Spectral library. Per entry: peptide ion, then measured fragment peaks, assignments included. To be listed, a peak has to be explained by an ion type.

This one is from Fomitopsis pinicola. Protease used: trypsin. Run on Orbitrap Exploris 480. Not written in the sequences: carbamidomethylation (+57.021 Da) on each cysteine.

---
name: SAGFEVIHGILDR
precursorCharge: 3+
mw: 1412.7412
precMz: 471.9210
mz: [120.081, 131.081, 159.076, 175.119, 177.102, 205.097, 334.139, 355.702, 412.239, 573.333, 710.391, 823.481, 922.551]
intensity: [300, 1000, 315, 198, 254, 293, 210, 301, 82, 431, 618, 289, 126]
assignment: ["Imm-F", "a2", "b2", "y1", "internal GF-CO", "internal GF", "internal GFE", "y6++", "y7++", "y5", "y6", "y7", "y8"]
Reliability: almost certain

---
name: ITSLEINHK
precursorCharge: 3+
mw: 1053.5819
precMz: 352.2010
mz: [129.102, 130.086, 147.113, 187.144, 197.127, 215.140, 266.161, 398.216, 511.298, 622.334, 640.341, 753.427]
intensity: [1000, 364, 638, 131, 240, 71, 93, 91, 103, 63, 270, 132]
assignment: ["y1-H2O", "y1-NH3", "y1", "a2", "b2-H2O", "b2", "y2-H2O", "y3", "y4", "y5-H2O", "y5", "y6"]
Reliability: almost certain